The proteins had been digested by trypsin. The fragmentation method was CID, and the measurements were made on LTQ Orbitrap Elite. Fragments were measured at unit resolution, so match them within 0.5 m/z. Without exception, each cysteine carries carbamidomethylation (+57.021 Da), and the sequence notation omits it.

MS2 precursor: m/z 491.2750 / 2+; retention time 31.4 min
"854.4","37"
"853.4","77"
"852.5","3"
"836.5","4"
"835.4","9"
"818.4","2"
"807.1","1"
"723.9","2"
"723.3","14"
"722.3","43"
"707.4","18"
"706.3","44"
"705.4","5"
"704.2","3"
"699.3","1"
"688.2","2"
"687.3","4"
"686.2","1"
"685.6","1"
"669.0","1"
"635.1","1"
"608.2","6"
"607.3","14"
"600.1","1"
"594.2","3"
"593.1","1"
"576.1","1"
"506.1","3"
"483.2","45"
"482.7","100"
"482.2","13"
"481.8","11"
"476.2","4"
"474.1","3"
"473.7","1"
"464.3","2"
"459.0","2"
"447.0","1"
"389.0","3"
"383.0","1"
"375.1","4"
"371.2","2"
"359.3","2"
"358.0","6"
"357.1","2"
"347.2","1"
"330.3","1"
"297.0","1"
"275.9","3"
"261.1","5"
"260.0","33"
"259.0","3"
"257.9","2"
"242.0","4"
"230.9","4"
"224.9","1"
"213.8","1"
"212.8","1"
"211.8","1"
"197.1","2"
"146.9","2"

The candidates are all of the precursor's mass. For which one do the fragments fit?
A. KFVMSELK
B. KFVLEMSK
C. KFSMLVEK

Select A (KFVMSELK).

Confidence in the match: high, 99%
Peak identities: y2 at 260.0; y4 at 476.2; y5 at 607.3; y6 at 706.3; y7 at 853.4; b3 at 375.1; b4 at 506.1; b6 at 722.3; b7 at 835.4; b2-NH3 at 259.0; b6-H2O at 704.2; b6-NH3 at 705.4; b7-NH3 at 818.4; precursor-H2O++ at 482.2; precursor-NH3++ at 483.2; y5 M+1 at 608.2; y6 M+1 at 707.4; b6 M+1 at 723.3; b7 M+1 at 836.5; y7 M+1 at 854.4